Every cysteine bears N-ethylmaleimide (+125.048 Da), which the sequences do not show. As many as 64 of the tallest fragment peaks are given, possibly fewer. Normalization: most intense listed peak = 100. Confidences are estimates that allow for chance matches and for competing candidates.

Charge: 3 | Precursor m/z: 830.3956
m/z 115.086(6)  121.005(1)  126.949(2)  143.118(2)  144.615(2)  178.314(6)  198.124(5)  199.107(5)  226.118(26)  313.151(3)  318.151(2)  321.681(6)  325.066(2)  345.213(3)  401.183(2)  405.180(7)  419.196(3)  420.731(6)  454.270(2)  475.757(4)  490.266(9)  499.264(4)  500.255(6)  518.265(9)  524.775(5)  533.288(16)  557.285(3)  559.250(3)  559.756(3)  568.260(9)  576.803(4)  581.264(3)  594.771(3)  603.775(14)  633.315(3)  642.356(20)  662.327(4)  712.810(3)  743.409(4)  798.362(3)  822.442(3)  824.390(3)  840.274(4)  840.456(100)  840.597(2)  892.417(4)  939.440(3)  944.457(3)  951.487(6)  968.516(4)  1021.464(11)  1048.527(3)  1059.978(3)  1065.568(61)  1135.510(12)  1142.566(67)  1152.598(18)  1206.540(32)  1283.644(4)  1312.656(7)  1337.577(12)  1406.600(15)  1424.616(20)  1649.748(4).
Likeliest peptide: LFTHYTEENAMSPQPTPEIQR
Probability correct: 99%
PTMs: none; Calculated monoisotopic mass: 2488.1693 Da; Error: -1.7 ppm; Explained intensity: 73%; Bonds covered: 12 of 20; Order not shown by the fragments: L1-H4, T6-E7, P17-R21
Fragment assignments: int(PQ-CO) (198.124) | int(PT) (199.107) | int(PQ) (226.118) | int(SPQ) (313.151) | y5 2+ (321.681) | y7 2+ (420.731) | y8-H2O 2+ (475.757) | b4 (499.264) | y9-NH3 2+ (524.775) | y9 2+ (533.288) | b9-H2O 2+ (559.250) | b9-H2O 2+ iso1 (559.756) | b9 2+ (568.260) | y10 2+ (576.803) | b10-H2O 2+ (594.771) | b10 2+ (603.775) | y11-H2O 2+ (633.315) | y5 (642.356) | b5 (662.327) | b12 2+ (712.810) | y6 (743.409) | y7-H2O (822.442) | p-H2O 3+ (824.390) | y7 (840.456) | b7 (892.417) | y8-NH3 (951.487) | y8 (968.516) | b8 (1021.464) | y9 (1065.568) | b9 (1135.510) | y10 (1152.598) | b10 (1206.540) | y11 (1283.644) | b11 (1337.577) | b12-H2O (1406.600) | b12 (1424.616)

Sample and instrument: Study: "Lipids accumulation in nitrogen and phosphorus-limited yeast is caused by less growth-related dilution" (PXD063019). The study's record names Yarrowia lipolytica and Rhodotorula toruloides. Sample conditions: strain: IFO0880; material: cells; method: label-free data-dependent acquisition, Orbitrap Fusion Lumos. Protein digestion was performed with trypsin. The method of fragmentation was HCD.